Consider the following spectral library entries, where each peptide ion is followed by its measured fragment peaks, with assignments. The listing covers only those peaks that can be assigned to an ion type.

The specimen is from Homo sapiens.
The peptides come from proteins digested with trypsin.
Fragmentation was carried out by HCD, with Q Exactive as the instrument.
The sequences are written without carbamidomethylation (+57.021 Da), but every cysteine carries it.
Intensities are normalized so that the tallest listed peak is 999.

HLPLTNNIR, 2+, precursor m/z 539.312
110.071 (185) "imm. H";
175.119 (84) "y1+";
223.155 (455) "a2+";
251.150 (359) "b2+";
414.239 (21) "y7++";
617.335 (28) "y5+";
730.418 (26) "y6+";
809.462 (18) "y7-H2O+";
810.446 (44) "y7-NH3+";
827.470 (999) "y7+";
940.555 (54) "y8+"
Match probability: 0.99

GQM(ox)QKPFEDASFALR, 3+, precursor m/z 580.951
101.071 (83) "imm. Q";
102.055 (108) "imm. E";
120.081 (456) "imm. F";
169.061 (331) "b2-NH3+";
175.119 (250) "y1+";
186.087 (416) "b2+";
217.133 (134) "internal PF-CO";
245.128 (97) "internal PF";
276.101 (229) "internal QM(ox)";
288.202 (81) "y2+";
333.122 (90) "b3+";
359.240 (317) "y3+";
489.196 (107) "internal PFED";
506.308 (409) "y4+";
576.785 (128) "y10++";
593.339 (756) "y5+";
640.833 (131) "y11++";
664.377 (449) "y6+";
778.382 (204) "y13++";
779.403 (511) "y7+";
908.445 (279) "y8+";
1055.517 (130) "y9+";
1134.549 (90) "y10-H2O+";
1152.566 (999) "y10+"
Match probability: 0.99

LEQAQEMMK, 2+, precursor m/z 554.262
101.071 (288) "imm. Q";
102.055 (169) "imm. E";
129.102 (554) "y1-H2O+";
130.086 (166) "y1-NH3+";
147.113 (337) "y1+";
200.103 (150) "internal QA";
215.139 (999) "a2+";
240.098 (147) "internal EQ-H2O";
243.134 (407) "b2+";
258.109 (133) "internal EQ";
278.153 (247) "y2+";
311.135 (176) "internal EQA-H2O";
329.145 (126) "internal EQA";
371.193 (93) "b3+";
409.193 (287) "y3+";
424.193 (286) "y7-H2O++";
538.236 (314) "y4+";
649.267 (192) "y5-NH3+";
666.294 (230) "y5+";
737.330 (665) "y6+";
847.377 (175) "y7-H2O+";
848.363 (540) "y7-NH3+";
865.389 (562) "y7+";
976.422 (140) "y8-H2O+";
994.431 (320) "y8+"
Match probability: 0.99